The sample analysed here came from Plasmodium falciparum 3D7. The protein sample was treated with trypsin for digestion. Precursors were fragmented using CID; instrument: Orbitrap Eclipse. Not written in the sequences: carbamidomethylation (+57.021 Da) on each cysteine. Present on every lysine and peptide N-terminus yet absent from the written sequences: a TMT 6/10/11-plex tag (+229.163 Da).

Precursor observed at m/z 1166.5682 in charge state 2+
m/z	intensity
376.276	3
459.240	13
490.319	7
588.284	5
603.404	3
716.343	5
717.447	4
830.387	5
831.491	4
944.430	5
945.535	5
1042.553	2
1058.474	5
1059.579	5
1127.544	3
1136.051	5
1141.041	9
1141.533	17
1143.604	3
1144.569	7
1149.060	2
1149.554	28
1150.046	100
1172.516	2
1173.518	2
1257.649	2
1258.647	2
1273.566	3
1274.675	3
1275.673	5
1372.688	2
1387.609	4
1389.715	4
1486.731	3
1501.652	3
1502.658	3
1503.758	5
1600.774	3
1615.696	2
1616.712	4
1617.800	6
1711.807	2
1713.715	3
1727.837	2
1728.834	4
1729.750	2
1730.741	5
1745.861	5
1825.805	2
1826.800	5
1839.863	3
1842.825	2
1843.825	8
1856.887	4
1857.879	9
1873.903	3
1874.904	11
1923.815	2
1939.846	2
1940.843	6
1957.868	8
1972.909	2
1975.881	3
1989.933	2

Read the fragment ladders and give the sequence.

The neutral mass is 2331.122 Da for the 2+ precursor at m/z 1166.5682.

y ions read from the C-terminal end; the starting point is water plus a proton (19.018):
y1 376.276: +357.258 = K(+229.16)
y2 490.319: +114.043 = N
y3 603.404: +113.085 = L/I
y4 717.447: +114.043 = N
y5 831.491: +114.044 = N
y6 945.535: +114.044 = N
y7 1059.579: +114.044 = N
y9 1274.675: +215.096 = tentatively N + T, or Q + S, order unknown
y ion 1873.903: +599.228 = an unread stretch
Difference between MH+ and the last y ion: 458.23 = tentatively D + N, after taking off the terminal +229.16, order unknown

We read the b series from the N-terminus, starting from a proton (1.007):
b2 459.240: +458.233 = tentatively D + N, after taking off the terminal +229.16, order unknown
b3 588.284: +129.044 = E
b4 716.343: +128.059 = Q
b5 830.387: +114.044 = N
b6 944.430: +114.043 = N
b7 1058.474: +114.044 = N
b8 1172.516: +114.042 = N
b9 1273.566: +101.050 = T
b10 1387.609: +114.043 = N
b11 1501.652: +114.043 = N
b12 1615.696: +114.044 = N
b13 1729.750: +114.054 = N
b14 1842.825: +113.075 = L/I
From the last b ion up to MH+ less water: 471.29 = tentatively K(+229.16) + N, order unknown

So far the sequence reads {458.233}EQNNNNTNNNNLNK, with masses in place of the unread parts. Any L could be I.

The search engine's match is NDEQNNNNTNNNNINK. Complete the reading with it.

458.233: [+229.1629]-ND, 458.233 by calculation
Whole peptide: calculated 2331.121 Da, measured 2331.122.

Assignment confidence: 99%
Peak identities: 376.276 y1 | 459.240 b2 | 490.319 y2 | 588.284 b3 | 603.404 y3 | 716.343 b4 | 717.447 y4 | 830.387 b5 | 831.491 y5 | 944.430 b6 | 945.535 y6 | 1042.553 y7-NH3 | 1058.474 b7 | 1059.579 y7 | 1143.604 y8-NH3 | 1172.516 b8 | 1173.518 b8 M+1 | 1257.649 y9-NH3 | 1258.647 y9-NH3 M+1 | 1273.566 b9 | 1274.675 y9 | 1387.609 b10 | 1501.652 b11 | 1502.658 b11 M+1 | 1615.696 b12 | 1616.712 b12 M+1 | 1727.837 y13-NH3 | 1729.750 b13 | 1825.805 b14-NH3 | 1842.825 b14 | 1856.887 y14-NH3 | 1857.879 y14-NH3 M+1 | 1873.903 y14 | 1939.846 b15-NH3